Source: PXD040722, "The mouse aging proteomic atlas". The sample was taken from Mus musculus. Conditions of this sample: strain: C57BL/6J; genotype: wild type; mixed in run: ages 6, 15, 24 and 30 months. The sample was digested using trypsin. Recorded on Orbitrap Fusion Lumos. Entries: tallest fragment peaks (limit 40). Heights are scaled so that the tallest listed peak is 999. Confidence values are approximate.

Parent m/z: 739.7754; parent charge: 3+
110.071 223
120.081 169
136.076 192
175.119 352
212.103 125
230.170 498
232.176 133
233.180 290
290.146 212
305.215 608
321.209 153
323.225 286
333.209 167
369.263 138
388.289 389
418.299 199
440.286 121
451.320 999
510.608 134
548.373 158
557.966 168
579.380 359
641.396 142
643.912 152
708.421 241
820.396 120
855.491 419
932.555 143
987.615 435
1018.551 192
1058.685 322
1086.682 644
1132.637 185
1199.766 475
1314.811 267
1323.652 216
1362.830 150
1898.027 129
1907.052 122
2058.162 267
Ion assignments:
451.320: y1
579.380: y2
708.421: y3
855.491: y4
1018.551: y5
369.263: b1++
987.615: b3
1086.682: b4
1199.766: b5
1362.830: b6
1058.685: a4
120.081: Imm-F
136.076: Imm-Y
305.215: whole tag
Peptide call: (+304.21)-K(+304.21)YSVLYFEQK(+304.21), 99%
Chemical formula: C87[13C]21H168N16[15N]6O26 | Error: +0.8 ppm | Explained intensity: 50% | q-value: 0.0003 | Precursor neutral mass: 2216.304 Da | Residues the ladder does not order: Y2-S3